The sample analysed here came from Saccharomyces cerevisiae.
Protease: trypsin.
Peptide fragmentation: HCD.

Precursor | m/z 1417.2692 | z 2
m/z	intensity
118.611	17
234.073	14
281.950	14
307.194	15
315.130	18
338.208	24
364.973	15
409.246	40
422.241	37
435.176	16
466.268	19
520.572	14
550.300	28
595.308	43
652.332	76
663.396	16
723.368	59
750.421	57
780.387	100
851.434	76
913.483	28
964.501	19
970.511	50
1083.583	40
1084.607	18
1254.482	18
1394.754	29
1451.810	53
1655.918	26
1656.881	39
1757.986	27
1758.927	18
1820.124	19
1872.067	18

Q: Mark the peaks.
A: 422.241 (y4); 550.300 (y5); 750.421 (y7); 913.483 (y8); 970.511 (y9); 1083.583 (y10); 1394.754 (y13); 1451.810 (y14); 338.208 (b3); 409.246 (b4); 466.268 (b5); 595.308 (b6); 652.332 (b7); 723.368 (b8); 780.387 (b9); 851.434 (b10); 964.501 (b11); 315.130 (internal-AGEG)

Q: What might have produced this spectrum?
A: (pyro)-QIIAGEGAGALLTGFGPTLLGYSIQGAFK, 0.99

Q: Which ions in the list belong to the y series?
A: y4, y5, y7, y8, y9, y10, y13 and y14.